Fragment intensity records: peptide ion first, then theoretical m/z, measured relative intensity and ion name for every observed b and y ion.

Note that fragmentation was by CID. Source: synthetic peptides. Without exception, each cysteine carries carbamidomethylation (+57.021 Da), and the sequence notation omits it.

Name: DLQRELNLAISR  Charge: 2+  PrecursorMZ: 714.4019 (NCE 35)
1312.7695 = 1 = y11;
1253.6848 = 32 = b11;
1199.6855 = 1 = y10;
1166.6528 = 45 = b10;
1071.6270 = 3 = y9;
1053.5687 = 70 = b9;
982.5316 = 25 = b8;
915.5258 = 100 = y8;
869.4476 = 36 = b7;
786.4832 = 81 = y7;
755.4046 = 16 = b6;
673.3992 = 55 = y6;
642.3206 = 28 = b5;
627.3461 = 4 = b11++;
583.8300 = 22 = b10++;
559.3562 = 30 = y5;
527.2880 = 7 = b9++;
513.2780 = 24 = b4;
491.7694 = 9 = b8++;
446.2722 = 32 = y4;
435.2274 = 6 = b7++;
393.7452 = 1 = y7++;
378.2060 = 1 = b6++;
375.2350 = 16 = y3;
357.1768 = 6 = b3;
337.2032 = 1 = y6++;
262.1510 = 13 = y2;
229.1183 = 3 = b2

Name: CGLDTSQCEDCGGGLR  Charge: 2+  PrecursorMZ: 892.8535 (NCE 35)
1610.5880 = 11 = b15;
1567.6476 = 2 = y14;
1497.5039 = 2 = b14;
1454.5635 = 35 = y13;
1440.4824 = 3 = b13;
1383.4609 = 3 = b12;
1339.5365 = 61 = y12;
1326.4395 = 9 = b11;
1238.4889 = 77 = y11;
1166.4088 = 30 = b10;
1151.4568 = 41 = y10;
1051.3820 = 11 = b9;
1023.3983 = 100 = y9;
922.3394 = 4 = b8;
863.3676 = 50 = y8;
812.8381 = 3 = y15++;
784.3274 = 9 = y14++;
762.3087 = 26 = b7;
734.3250 = 55 = y7;
670.2719 = 6 = y12++;
634.2501 = 10 = b6;
619.2980 = 65 = y6;
576.2321 = 4 = y10++;
547.2181 = 9 = b5;
512.2028 = 4 = y9++;
459.2674 = 26 = y5;
446.1704 = 21 = b4;
432.1874 = 2 = y8++;
402.2459 = 9 = y4;
345.2245 = 8 = y3;
331.1435 = 21 = b3;
288.2030 = 5 = y2

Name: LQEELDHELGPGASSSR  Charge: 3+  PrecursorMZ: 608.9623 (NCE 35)
1389.6644 = 1 = b13;
1261.6060 = 1 = b11;
1212.5603 = 1 = y12;
1164.5531 = 13 = b10;
1107.5317 = 9 = b9;
1097.5334 = 1 = y11;
994.4476 = 3 = b8;
960.4745 = 1 = y10;
865.4050 = 1 = b7;
856.3977 = 5 = y16++;
831.4319 = 4 = y9;
825.8839 = 1 = b16++;
792.3685 = 100 = y15++;
782.3679 = 2 = b15++;
738.8519 = 2 = b14++;
728.3461 = 14 = b6;
727.8472 = 14 = y14++;
718.3478 = 26 = y8;
695.3359 = 11 = b13++;
663.3259 = 5 = y13++;
661.3264 = 17 = y7;
659.8173 = 3 = b12++;
631.3066 = 3 = b11++;
613.3192 = 1 = b5;
582.7802 = 7 = b10++;
564.2736 = 16 = y6;
554.2695 = 7 = b9++;
549.2703 = 4 = y11++;
507.2521 = 8 = y5;
500.2351 = 2 = b4;
497.7274 = 7 = b8++;
480.7409 = 1 = y10++;
436.2150 = 14 = y4;
433.2061 = 1 = b7++;
416.2196 = 2 = y9++;
371.1925 = 2 = b3;
359.6776 = 14 = y8++;
349.1830 = 3 = y3;
331.1668 = 28 = y7++;
262.1510 = 1 = y2;
254.1297 = 1 = y5++;
242.1499 = 8 = b2;
175.1190 = 1 = y1;
175.0951 = 1 = y3++

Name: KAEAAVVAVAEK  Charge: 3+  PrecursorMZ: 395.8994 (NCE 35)
910.5356 = 1 = b10;
839.4985 = 1 = b9;
786.4720 = 1 = y8;
740.4301 = 10 = b8;
715.4349 = 2 = y7;
669.3930 = 27 = b7;
616.3665 = 51 = y6;
570.3246 = 100 = b6;
529.2980 = 3 = y11++;
520.2928 = 7 = b11++;
517.2980 = 99 = y5;
493.7795 = 8 = y10++;
471.2562 = 52 = b5;
455.7715 = 14 = b10++;
446.2609 = 60 = y4;
429.2582 = 1 = y9++;
420.2529 = 33 = b9++;
400.2191 = 2 = b4;
370.7187 = 53 = b8++;
358.2211 = 20 = y7++;
347.1925 = 35 = y3;
335.2001 = 59 = b7++;
329.1819 = 1 = b3;
308.6869 = 88 = y6++;
285.6659 = 23 = b6++;
276.1554 = 6 = y2;
259.1526 = 24 = y5++;
236.1317 = 2 = b5++;
223.6341 = 6 = y4++;
200.6132 = 1 = b4++;
200.1394 = 1 = b2;
174.0999 = 1 = y3++;
165.0946 = 1 = b3++;
147.1128 = 3 = y1

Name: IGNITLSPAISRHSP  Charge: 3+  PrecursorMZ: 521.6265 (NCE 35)
1223.7107 = 1 = b12;
1165.6324 = 1 = y11;
1064.5847 = 1 = y10;
980.5775 = 1 = b10;
951.5007 = 1 = y9;
867.4935 = 1 = b9;
864.4686 = 1 = y8;
796.4564 = 1 = b8;
767.4158 = 1 = y7;
725.3940 = 66 = y14++;
724.4044 = 7 = b14++;
699.4036 = 2 = b7;
696.8834 = 55 = y13++;
680.8884 = 2 = b13++;
639.8619 = 40 = y12++;
612.3715 = 2 = b6;
612.3589 = 2 = b12++;
583.3198 = 100 = y11++;
583.2947 = 100 = y5;
532.7960 = 29 = y10++;
499.2875 = 6 = b5;
496.2627 = 2 = y4;
476.2540 = 21 = y9++;
432.7379 = 10 = y8++;
398.2398 = 16 = b4;
384.2116 = 1 = y7++;
348.6930 = 1 = y6++;
340.1616 = 1 = y3;
292.1510 = 1 = y5++;
285.1557 = 18 = b3;
203.1026 = 1 = y2;
171.1128 = 3 = b2